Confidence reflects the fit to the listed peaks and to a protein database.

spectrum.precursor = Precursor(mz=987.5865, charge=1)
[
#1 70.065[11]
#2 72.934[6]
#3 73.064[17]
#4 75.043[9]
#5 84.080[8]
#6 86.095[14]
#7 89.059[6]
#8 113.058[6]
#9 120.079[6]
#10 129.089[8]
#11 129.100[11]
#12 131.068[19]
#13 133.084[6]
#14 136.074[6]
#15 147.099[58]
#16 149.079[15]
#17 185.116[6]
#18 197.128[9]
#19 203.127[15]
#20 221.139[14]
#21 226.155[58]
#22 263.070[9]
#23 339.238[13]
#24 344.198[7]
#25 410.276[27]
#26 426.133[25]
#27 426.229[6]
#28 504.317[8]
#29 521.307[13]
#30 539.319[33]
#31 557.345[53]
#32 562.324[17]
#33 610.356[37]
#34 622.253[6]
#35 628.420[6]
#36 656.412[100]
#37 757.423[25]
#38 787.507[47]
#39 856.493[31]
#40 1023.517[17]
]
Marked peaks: y7+ = 787.507, b5+ = 539.319, b6+ = 610.356, b7+ = 757.423, b8+ = 856.493, b5-H2O+ = 521.307, internal PKL = 339.238, internal PKLA = 410.276, internal PKLAF = 557.345, internal PKLAFV = 656.412, imm. P = 70.065, imm. K-NH3 = 84.080, imm. L/I = 86.095, imm. F = 120.079
Top hit: AEPKLAFVI (99%)
PTMs: none; Formula: C48H78N10O12; Precursor mass error: -0.9 ppm; Intensity explained: 53%; Protein's organism: Homo sapiens; Order not shown by the fragments: A1-E2, P3-L5

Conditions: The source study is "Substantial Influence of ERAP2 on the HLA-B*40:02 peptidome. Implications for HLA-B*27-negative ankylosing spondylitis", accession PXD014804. The sample was sourced from Homo sapiens. Recorded for this sample: strain: HMy2.C1R transfected with HLA-B*40:02; material: B lymphoblastoid cells; extract: HLA class I-bound peptides (W6/32 immunoaffinity, acid elution). Keep in mind that nobody digested this sample with a protease before measuring it. How were the spectra acquired? On Q Exactive, using HCD.